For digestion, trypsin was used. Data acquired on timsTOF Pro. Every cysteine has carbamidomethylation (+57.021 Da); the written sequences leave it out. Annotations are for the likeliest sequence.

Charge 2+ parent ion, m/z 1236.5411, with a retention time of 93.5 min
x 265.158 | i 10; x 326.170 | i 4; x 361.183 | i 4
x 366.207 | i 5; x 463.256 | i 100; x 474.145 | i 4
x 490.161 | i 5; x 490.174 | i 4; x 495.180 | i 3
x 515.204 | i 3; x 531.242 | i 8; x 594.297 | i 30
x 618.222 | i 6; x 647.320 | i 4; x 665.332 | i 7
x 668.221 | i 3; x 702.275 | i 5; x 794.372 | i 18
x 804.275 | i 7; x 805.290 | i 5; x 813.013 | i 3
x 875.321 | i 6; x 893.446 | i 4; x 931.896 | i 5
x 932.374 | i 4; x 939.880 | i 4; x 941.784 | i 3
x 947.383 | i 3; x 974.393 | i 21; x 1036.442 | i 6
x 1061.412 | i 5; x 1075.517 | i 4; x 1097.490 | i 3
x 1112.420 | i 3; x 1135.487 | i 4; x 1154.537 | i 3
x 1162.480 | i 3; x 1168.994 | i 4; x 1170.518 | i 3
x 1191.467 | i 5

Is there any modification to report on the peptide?
No, none.

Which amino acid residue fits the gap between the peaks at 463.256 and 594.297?
The spacing comes out at 131.041. That corresponds to methionine (M), residue mass 131.040.

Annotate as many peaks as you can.
463.256 y4, 594.297 y5, 974.393 b9, 794.372 y7, 265.158 y2, 804.275 b7, 665.332 y6, 875.321 b8, 618.222 b5, 490.161 b4, 1061.412 b10, 366.207 y3, 647.320 y6-H2O, 893.446 y8, 1154.537 y10

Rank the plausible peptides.
CDVDQGEAVSQEFNVEAMPTFV
Reliability: firm

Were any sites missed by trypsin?
Missed cleavages: none.

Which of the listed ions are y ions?
y2, y3, y4, y5, y6, y7, y8 and y10.

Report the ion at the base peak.
The signal at m/z 463.256 is annotated y4: the last 4 residues (PTFV), charge 1+.

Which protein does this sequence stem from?
Thioredoxin (BJG266_LOCUS42777, A0A813ZV56, Adineta steineri), residues 61 to 82.